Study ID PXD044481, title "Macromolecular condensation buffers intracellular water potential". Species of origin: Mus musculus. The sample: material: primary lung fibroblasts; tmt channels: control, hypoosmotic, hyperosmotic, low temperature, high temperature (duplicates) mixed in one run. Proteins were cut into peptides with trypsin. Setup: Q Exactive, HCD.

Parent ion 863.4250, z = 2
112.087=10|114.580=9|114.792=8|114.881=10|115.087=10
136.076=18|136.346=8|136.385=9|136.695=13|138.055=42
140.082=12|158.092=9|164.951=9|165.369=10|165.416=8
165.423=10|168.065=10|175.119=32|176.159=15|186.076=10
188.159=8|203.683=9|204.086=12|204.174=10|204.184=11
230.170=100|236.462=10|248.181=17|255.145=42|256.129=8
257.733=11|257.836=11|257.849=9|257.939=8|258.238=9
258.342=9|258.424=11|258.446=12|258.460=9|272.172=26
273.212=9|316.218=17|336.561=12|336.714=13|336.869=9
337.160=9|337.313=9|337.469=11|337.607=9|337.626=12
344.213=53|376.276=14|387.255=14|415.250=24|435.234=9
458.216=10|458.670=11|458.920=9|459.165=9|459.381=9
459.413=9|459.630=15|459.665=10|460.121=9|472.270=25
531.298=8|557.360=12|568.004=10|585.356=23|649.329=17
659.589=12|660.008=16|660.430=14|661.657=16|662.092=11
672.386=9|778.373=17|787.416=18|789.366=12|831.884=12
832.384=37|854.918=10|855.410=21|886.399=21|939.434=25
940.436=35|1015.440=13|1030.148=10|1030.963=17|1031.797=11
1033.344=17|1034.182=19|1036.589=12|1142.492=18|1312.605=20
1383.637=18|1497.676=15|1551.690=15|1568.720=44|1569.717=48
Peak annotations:
- 175.119: y1+
- 272.172: y2+
- 435.234: y3+
- 939.434: y8+
- 344.213: b1+
- 415.250: b2+
- 472.270: b3+
- 585.356: b4+
- 672.386: b5+
- 787.416: b6+
- 158.092: y1-NH3+
- 255.145: y2-NH3+
- 316.218: a1+
- 387.255: a2+
- 557.360: a4+
- 854.918: p-NH3++
- 112.087: imm. R-NH3
- 136.076: imm. Y
- 230.170: tag ion
Best hit: [TMT6plex]-NAGISDC[Carbamidomethyl]TATAYPR
How sure: 99%
PTMs: a TMT 6/10/11-plex tag on the N-terminus and carbamidomethylation on C7
Error: -0.0 ppm
Matched intensity: 30%
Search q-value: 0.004
Taxon: Mus musculus
Precursor neutral mass: 1724.835 Da